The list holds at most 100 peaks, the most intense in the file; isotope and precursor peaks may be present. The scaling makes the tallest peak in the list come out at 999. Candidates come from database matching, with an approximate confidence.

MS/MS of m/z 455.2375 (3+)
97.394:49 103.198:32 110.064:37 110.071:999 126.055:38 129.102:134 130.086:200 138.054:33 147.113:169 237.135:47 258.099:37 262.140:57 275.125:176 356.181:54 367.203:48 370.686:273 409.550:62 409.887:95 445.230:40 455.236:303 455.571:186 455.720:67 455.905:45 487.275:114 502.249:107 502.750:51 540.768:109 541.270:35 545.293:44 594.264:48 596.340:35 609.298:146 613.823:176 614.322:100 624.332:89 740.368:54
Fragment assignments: 147.11 (y(1) +K) | 262.14 (y(2) +D) | 740.37 (y(6)) | 370.69 (y(6)^2) | 545.29 (y(9)^2 +VLH) | 613.82 (y(10)^2 +H) | 409.55 (y(10)^3) | 275.13 (b(2) +HH) | 487.28 (b(4) +VL) | 624.33 (b(5) +H) | 445.23 (b(7)^2 +HQ) | 502.25 (b(8)^2 +N) | 609.30 (b(10)^2 +VD) | 129.10 (y(1)-18) | 130.09 (y(1)-17) | 356.18 (b(3)-18) | 596.34 (a(5)) | 455.24 (precursor^3) | 237.14 (int HV) | 110.07 (Imm-H) | 455.57 (precursor^3 M+1) | 455.91 (precursor^3 M+2) | 502.75 (b(8)^2 M+1) | 614.32 (y(10)^2 M+1)
Putative IDs:
- HHVLHHQNVDK, secure, 99%
Mods: none
Elemental formula: C59H90N22O16
Precursor error: +0.1 ppm
Intensity explained: 85%
Cleavages seen: 8 of 10
Observed mass: 1362.691 Da
Residues the ladder does not order: V3-L4, H6-Q7

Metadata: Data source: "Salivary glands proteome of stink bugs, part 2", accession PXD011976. The sample is from Nezara viridula. Experimental condition: material: salivary glands; sex and stage: mature female; extract: soluble protein extract, trypsin digest. Peptides were produced with trypsin as the protease. The experiment used Q Exactive Plus as its mass spectrometer.